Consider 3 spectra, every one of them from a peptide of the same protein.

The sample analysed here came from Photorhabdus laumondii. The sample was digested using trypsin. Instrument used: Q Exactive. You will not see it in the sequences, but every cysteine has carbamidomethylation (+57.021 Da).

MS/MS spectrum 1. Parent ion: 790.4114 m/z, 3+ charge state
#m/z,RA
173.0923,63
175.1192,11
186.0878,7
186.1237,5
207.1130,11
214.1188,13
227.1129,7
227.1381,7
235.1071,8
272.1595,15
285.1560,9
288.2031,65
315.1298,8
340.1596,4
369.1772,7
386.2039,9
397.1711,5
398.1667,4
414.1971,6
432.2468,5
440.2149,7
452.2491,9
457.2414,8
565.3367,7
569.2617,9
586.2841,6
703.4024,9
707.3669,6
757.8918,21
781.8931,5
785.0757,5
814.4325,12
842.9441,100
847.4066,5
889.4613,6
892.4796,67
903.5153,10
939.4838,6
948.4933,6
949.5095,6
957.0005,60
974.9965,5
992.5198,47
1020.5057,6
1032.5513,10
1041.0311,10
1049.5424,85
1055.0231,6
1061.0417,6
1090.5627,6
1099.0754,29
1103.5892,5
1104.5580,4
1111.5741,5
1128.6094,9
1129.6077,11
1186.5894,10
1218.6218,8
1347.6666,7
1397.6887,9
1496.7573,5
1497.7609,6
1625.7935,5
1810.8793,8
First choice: TAVNAEVGITARPLEMQNADLR
Confidence in the match: almost certain, 99%
Peak assignments:
y1: 175.1192
y2: 288.2031
y7: 847.4066
y10: 1186.5894
y12^2+: 707.3669
y13^2+: 757.8918
y14^2+: 814.4325
y15^2+: 842.9441
y16^2+: 892.4796
y17^2+: 957.0005
y18^2+: 992.5198
y19^2+: 1049.5424
y20^2+: 1099.0754
b2: 173.0923
b3: 272.1595
b4: 386.2039
b5: 457.2414
b6: 586.2841
b18^2+: 948.4933
y13-H2O: 1496.7573
y13-NH3: 1497.7609
y19-NH3^2+: 1041.0311
y20-NH3^2+: 1090.5627
b4-NH3: 369.1772
b5-NH3: 440.2149
b6-NH3: 569.2617
b10-NH3: 939.4838
b19-H2O^2+: 974.9965
int(NA): 186.0878
int(VN-CO): 186.1237
int(VN): 214.1188
int(AVN): 285.1560
int(NAE): 315.1298
int(VNAE): 414.1971

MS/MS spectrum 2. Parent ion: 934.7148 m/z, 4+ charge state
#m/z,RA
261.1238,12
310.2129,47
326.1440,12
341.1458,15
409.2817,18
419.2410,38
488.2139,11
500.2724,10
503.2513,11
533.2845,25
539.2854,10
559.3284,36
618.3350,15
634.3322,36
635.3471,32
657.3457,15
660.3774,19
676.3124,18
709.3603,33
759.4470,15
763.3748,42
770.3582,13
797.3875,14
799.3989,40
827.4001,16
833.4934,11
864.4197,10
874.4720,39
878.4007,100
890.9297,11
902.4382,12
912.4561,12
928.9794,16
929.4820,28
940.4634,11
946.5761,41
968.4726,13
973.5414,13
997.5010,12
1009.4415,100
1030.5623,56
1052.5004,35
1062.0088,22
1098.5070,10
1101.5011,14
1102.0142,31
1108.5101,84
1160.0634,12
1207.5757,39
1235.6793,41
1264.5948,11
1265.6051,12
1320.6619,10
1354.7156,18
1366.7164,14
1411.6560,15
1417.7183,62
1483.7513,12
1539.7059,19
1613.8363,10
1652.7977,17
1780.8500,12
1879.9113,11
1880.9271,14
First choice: STPVLWHCAPDFQLQVNEPVPLVVMDETNPFR
Confidence in the match: almost certain, 98%
Peak assignments:
y3: 419.2410
y4: 533.2845
y5: 634.3322
y6: 763.3748
y7: 878.4007
y8: 1009.4415
y9: 1108.5101
y10: 1207.5757
y11: 1320.6619
y12: 1417.7183
y12^2+: 709.3603
y14: 1613.8363
b9: 1052.5004
b12: 1411.6560
b13: 1539.7059
b13^2+: 770.3582
b14: 1652.7977
b15: 1780.8500
b15^2+: 890.9297
b16: 1879.9113
b16^2+: 940.4634
b18^2+: 1062.0088
b20^2+: 1160.0634
b19-NH3^2+: 1102.0142
int(PVL): 310.2129
int(NEP): 341.1458
int(VPLV): 409.2817
int(PDFQ): 488.2139
b16 M+1: 1880.9271

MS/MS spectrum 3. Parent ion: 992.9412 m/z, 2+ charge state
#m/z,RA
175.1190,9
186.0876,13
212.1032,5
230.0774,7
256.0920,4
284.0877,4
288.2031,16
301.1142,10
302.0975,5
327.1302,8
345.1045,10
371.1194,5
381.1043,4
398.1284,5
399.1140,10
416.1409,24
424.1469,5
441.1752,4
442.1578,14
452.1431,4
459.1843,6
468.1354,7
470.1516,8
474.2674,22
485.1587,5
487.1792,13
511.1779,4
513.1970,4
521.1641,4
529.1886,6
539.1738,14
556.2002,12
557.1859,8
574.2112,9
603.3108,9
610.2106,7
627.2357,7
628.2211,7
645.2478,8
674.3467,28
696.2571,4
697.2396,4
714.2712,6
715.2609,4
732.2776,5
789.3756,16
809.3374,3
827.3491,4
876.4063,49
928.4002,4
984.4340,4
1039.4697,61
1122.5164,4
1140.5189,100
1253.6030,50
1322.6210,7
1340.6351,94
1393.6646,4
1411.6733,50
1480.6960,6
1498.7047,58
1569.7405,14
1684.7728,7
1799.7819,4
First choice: ANDDASASLTYSDAEGELR
Confidence in the match: almost certain, 99%
Peak assignments:
y1: 175.1190
y2: 288.2031
y4: 474.2674
y5: 603.3108
y6: 674.3467
y7: 789.3756
y8: 876.4063
y9: 1039.4697
y10: 1140.5189
y11: 1253.6030
y12: 1340.6351
y13: 1411.6733
y14: 1498.7047
y15: 1569.7405
y16: 1684.7728
y17: 1799.7819
b2: 186.0876
b3: 301.1142
b4: 416.1409
b5: 487.1792
b6: 574.2112
b7: 645.2478
b8: 732.2776
y10-H2O: 1122.5164
y12-H2O: 1322.6210
y13-H2O: 1393.6646
y14-H2O: 1480.6960
b3-NH3: 284.0877
b4-H2O: 398.1284
b4-NH3: 399.1140
b5-NH3: 470.1516
b6-H2O: 556.2002
b6-NH3: 557.1859
b7-H2O: 627.2357
b7-NH3: 628.2211
b8-H2O: 714.2712
b9-H2O: 827.3491
b10-H2O: 928.4002
a5: 459.1843
parent-NH3^2+: 984.4340
int(ND): 230.0774
int(DDA): 302.0975
int(NDD): 345.1045

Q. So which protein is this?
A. Transcriptional regulator LrhA (lrhA, A0A6L9JNX2).

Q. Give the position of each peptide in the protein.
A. ANDDASASLTYSDAEGELR (84-102), STPVLWHCAPDFQLQVNEPVPLVVMDETNPFR (168-199), TAVNAEVGITARPLEMQNADLR (227-248).

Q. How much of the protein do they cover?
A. That is 73 of 309 residues, so 24%.